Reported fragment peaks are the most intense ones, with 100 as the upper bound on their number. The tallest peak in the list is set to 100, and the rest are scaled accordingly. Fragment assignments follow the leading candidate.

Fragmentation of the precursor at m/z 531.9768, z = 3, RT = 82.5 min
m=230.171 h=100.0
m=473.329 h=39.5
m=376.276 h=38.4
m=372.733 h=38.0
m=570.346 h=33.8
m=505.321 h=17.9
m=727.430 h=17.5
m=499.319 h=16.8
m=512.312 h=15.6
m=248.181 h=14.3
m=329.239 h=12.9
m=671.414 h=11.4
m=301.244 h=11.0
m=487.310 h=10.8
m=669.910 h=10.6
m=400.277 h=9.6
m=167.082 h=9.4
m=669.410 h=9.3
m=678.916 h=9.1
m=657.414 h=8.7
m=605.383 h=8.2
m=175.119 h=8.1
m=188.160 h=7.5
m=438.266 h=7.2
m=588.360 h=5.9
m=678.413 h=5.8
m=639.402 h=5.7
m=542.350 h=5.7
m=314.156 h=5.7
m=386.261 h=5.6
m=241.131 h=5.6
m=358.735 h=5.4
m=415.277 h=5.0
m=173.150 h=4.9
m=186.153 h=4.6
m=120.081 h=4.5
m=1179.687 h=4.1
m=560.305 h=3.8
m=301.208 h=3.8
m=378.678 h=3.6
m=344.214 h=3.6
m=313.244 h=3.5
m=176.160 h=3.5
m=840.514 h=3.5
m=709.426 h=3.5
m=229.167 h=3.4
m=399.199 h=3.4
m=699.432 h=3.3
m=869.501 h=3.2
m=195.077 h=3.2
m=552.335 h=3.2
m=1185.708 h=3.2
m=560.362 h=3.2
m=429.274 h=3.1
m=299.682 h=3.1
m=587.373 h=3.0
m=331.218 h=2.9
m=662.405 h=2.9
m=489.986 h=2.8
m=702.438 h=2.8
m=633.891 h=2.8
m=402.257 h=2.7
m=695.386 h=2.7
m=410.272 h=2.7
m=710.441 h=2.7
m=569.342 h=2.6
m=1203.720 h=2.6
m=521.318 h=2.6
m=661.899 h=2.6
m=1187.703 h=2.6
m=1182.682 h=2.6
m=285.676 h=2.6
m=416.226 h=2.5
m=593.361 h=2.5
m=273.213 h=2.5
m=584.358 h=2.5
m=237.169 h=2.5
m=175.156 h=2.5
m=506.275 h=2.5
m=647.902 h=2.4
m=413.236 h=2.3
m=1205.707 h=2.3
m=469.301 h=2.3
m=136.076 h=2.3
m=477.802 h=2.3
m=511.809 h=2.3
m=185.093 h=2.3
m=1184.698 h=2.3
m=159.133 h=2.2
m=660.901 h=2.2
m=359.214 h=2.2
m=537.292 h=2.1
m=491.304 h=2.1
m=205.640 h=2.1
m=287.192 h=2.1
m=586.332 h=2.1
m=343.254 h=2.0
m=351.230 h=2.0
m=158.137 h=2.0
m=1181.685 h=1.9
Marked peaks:
  230.171 tag ion
  237.169 y(2)++
  301.244 a(1)
  329.239 b(1)
  372.733 b(5)++
  376.276 y(1)
  400.277 b(2)
  416.226 internal-ASTR
  429.274 b(6)++
  469.301 b(3)-H2O
  473.329 y(2)
  477.802 b(7)++
  487.310 b(3)
  499.319 prec-H3PO4+++
  505.321 y(7)-H3PO4++
  512.312 b(8)-H3PO4++
  542.350 y(3)-H3PO4
  560.362 a(4)
  570.346 b(4)-H2O
  584.358 y(9)-H3PO4++
  588.360 b(4)
  639.402 y(4)-H3PO4
  727.430 b(5)-NH3
  840.514 b(6)-NH3
What it could be:
- [+229.1629]-VASTRLPS[+79.9663]PK[+229.1629]: near certain, 99%
PTMs: a TMT 6/10/11-plex tag on the N-terminus, phosphorylation on S8 and a TMT 6/10/11-plex tag on K10
Monoisotopic mass: 1592.9057 Da
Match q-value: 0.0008

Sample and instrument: Organism: Mus musculus. Experimental condition: material: cultured cortical neurons; time: 14-15 days in vitro; medium: Basal Medium Eagle with B-27, FBS, glucose, L-glutamine; extract: phosphopeptide enrichment; mixed conditions: control vector (channels 126-128C) and Slk knockdown shRNA (channels 129N-131). The digestion used trypsin. Mass spectrometer Q Exactive, fragmentation HCD.